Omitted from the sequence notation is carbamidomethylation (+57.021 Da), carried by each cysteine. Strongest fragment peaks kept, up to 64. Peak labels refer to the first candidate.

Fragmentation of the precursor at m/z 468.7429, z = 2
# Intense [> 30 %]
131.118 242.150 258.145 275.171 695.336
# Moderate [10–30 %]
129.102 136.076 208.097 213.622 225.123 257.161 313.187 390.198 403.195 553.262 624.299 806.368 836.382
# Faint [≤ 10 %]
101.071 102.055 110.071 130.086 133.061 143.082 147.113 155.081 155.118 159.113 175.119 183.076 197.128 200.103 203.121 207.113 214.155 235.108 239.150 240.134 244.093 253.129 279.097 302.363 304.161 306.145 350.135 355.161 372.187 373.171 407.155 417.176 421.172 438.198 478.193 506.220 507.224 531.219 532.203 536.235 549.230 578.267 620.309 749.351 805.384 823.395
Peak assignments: immonium Q = 101.071, y1-18 = 129.102, y1-17 = 130.086, immonium Y = 136.076, internal AA = 143.082, y1 = 147.113, internal QA = 200.103, internal AY-28 = 207.113, a2 = 214.155, b2-17 = 225.123, internal AY = 235.108, b2 = 242.150, internal DQ = 244.093, y2-18 = 257.161, y2-17 = 258.145, y2 = 275.171, internal YD = 279.097, internal AAY = 306.145, b3 = 313.187, internal AYD = 350.135, y3-18 = 372.187, y3-17 = 373.171, y3 = 390.198, y7-18^2 = 403.195, internal YDQ = 407.155, internal AAYD = 421.172, internal AYDQ = 478.193, y4-17 = 536.235, y4 = 553.262, y5 = 624.299, y6 = 695.336, y7-18 = 805.384, y7-17 = 806.368, y7 = 823.395
Ranking:
* LQAAYDQK 99%
PTMs: none
Formula: C41H65N11O14
Cleavages seen: 7 of 7
Residues the ladder does not order: none

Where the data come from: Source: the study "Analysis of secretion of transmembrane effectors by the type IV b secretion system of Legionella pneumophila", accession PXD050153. The sample was prepared from Legionella pneumophila. Proteins were digested with trypsin. MS2 spectra: HCD, acquired on Q Exactive.